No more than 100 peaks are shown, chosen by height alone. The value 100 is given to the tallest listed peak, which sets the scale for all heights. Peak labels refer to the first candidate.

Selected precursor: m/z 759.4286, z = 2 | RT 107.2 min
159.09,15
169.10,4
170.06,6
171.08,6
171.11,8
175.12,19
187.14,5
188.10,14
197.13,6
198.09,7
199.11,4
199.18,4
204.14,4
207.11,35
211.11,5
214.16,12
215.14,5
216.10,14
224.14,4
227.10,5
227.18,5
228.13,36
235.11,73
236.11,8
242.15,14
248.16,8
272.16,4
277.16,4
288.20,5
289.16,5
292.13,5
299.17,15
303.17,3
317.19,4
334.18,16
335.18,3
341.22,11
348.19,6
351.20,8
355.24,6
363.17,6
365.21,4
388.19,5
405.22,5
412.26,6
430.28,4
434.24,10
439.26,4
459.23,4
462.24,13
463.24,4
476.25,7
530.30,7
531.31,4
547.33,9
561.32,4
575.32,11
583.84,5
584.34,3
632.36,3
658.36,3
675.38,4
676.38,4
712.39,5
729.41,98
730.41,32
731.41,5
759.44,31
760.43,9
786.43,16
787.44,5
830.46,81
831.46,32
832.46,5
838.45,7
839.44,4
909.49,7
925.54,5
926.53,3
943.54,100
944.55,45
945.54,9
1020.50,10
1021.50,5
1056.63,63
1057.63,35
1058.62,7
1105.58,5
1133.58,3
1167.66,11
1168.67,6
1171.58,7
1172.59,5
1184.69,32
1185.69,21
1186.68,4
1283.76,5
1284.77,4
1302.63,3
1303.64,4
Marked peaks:
175.12	y1 +R
317.19	y3 +AA
430.28	y4 +L
561.32	y5 +M
632.36	y6 +A
729.41	y7 +P
365.21	y7++
830.46	y8 +T
943.54	y9 +L
1056.63	y10 +L
1184.69	y11 +Q
1283.76	y12 +V
235.11	b2 +YA
334.18	b3 +V
462.24	b4 +Q
575.32	b5 +L
712.39	y7-NH3
1167.66	y11-NH3
583.84	y11-H2O++
207.11	a2
169.10	internal PA
171.11	internal AV
187.14	internal LT-CO
197.13	internal LT-H2O
199.11	internal TP
199.18	internal LL-CO
214.16	internal QL-CO
215.14	internal LT
227.18	internal LL
228.13	internal VQ
242.15	internal QL
299.17	internal AVQ
341.22	internal VQL
355.24	internal QLL
412.26	internal AVQL
236.11	b2 iso1
335.18	b3 iso1
463.24	b4 iso1
584.34	y11-H2O++ iso1
730.41	y7 iso1
731.41	y7 iso2
831.46	y8 iso1
832.46	y8 iso2
944.55	y9 iso1
945.54	y9 iso2
1057.63	y10 iso1
1058.62	y10 iso2
1168.67	y11-NH3 iso1
1185.69	y11 iso1
1284.77	y12 iso1
First choice: YAVQLLTPAMLAAR - secure
Modifications: none | Error: -0.6 ppm | Share of listed intensity explained: 74% | Cleavages seen: 11 of 13 | From protein: RuvB-like helicase (101739823, A0A8R1WGY9) | Taxon: Bombyx mori | Precursor neutral mass: 1516.843 Da | Residues whose order the peaks leave open: Y1-A2
Probable co-eluting peptide: NTMDFAYQLWTK/2 at m/z 759.36, with b2 216.10, y2 248.16, y3 434.24, y4 547.33, y5 675.38, y6 838.45, y7 909.49, y9 1171.58, y10 1302.63

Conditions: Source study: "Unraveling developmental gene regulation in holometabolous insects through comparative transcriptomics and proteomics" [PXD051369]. Organism of origin: Bombyx mori. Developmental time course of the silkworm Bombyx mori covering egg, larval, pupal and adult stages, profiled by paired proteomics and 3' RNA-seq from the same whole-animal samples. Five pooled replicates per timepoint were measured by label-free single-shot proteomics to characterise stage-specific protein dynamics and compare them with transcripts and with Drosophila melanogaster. Sample details: material: whole animal; time: pupa, day 3 post-pupation; stage: pupa. The enzyme used for digestion was trypsin. The fragmentation method was HCD, and the measurements were made on Orbitrap Exploris 480.